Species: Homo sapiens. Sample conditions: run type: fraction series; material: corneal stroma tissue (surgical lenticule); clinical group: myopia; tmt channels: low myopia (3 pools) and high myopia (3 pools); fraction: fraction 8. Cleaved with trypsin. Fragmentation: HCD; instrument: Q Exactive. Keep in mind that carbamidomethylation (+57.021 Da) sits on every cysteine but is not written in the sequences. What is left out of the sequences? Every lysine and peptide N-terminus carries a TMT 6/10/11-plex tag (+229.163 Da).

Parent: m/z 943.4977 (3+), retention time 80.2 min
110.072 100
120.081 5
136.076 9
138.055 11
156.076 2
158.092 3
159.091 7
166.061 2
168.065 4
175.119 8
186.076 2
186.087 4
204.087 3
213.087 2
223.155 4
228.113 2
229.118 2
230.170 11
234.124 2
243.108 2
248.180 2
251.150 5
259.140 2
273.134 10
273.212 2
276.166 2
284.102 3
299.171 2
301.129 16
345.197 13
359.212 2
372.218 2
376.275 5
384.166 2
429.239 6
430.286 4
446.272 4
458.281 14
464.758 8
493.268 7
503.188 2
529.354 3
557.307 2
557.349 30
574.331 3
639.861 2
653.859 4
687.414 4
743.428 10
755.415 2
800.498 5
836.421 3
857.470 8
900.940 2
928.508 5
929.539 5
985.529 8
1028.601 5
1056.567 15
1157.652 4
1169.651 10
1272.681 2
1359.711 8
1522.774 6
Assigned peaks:
y1 175.119
y2 276.166
y4 446.272
y5 574.331
y6 687.414
y7 800.498
y8 929.539
y9 1028.601
y10 1157.652
y11 1272.681
y12 1359.711
y13 1522.774
b1 345.197
b2 458.281
b3 557.349
b4 743.428
b5 857.470
b6 928.508
b7 985.529
b8 1056.567
b9 1169.651
b10²⁺ 653.859
b13²⁺ 836.421
b14²⁺ 900.940
y1-NH3 158.092
y2-NH3 259.140
y5-NH3 557.307
a2 430.286
a3 529.354
int(NA) 186.087
int(LH-CO) 223.155
int(EV) 229.118
int(NAG) 243.108
int(LH) 251.150
int(WN-CO) 273.134
int(IQG) 299.171
int(WN) 301.129
int(HYSD) 503.188
immonium H 110.072
immonium Y 136.076
immonium W 159.091
cleaved tag 230.170
Call: N[Deamidated]LVWNAGALHYSDEVEIIQGLTR (99%)
Molecular formula: C124[13C]4H199N32[15N]O39; Calculated monoisotopic mass: 2827.4707 Da; Mass error: +0.2 ppm; Intensity explained: 83%; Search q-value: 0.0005; Species: Homo sapiens; Neutral mass: 2827.471 Da